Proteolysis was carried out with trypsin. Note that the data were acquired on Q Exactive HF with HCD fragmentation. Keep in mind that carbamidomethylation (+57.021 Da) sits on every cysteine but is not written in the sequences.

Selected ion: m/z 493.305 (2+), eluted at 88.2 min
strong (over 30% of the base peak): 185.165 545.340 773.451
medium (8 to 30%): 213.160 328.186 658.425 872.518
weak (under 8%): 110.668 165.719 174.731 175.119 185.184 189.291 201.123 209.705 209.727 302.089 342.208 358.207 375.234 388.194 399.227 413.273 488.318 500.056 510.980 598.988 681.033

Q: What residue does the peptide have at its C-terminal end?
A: That is arginine (R).

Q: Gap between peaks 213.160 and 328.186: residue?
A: The interval measures 115.026 and matches aspartate (D), residue mass 115.027.

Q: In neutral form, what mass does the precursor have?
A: 984.595 Da, which is the difference m/z − 1.00728 multiplied by 2.

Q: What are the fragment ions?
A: 175.12: y1; 185.17: a2; 201.12: int(LS); 213.16: b2; 328.19: b3; 358.21: y3-NH3; 375.23: y3; 399.23: int(DLGL); 488.32: y4; 545.34: y5; 658.43: y6; 773.45: y7; 872.52: y8

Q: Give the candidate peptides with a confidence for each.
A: LVDLGLSLR
Chance of being right: 0.99
Alternative assignments: nothing close